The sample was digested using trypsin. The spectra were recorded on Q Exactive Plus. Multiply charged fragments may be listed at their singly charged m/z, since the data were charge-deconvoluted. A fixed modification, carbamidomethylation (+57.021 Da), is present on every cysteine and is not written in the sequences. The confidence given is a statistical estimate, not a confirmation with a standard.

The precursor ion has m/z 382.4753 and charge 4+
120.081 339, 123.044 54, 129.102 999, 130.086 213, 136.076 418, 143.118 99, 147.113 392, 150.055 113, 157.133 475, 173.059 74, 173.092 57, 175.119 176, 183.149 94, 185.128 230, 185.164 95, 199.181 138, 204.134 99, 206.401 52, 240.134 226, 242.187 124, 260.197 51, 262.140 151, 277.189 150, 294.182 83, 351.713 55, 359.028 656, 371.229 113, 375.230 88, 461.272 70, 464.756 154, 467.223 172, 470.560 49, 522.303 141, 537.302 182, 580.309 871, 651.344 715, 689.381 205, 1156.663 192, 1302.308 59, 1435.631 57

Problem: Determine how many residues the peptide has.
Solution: A total of 13 residues.

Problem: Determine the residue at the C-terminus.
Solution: Lysine (K)

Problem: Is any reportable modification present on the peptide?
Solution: No, nothing to report.

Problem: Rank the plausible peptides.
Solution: {"IKEPIEKLDSNIK": "99%"}

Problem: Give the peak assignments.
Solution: 147.113 y1; 260.197 y2; 461.272 y4; 689.381 y6; 1156.663 y10; 242.187 b2; 371.229 b3; 129.102 y1-H2O; 130.086 y1-NH3; 464.756 y8-H2O^2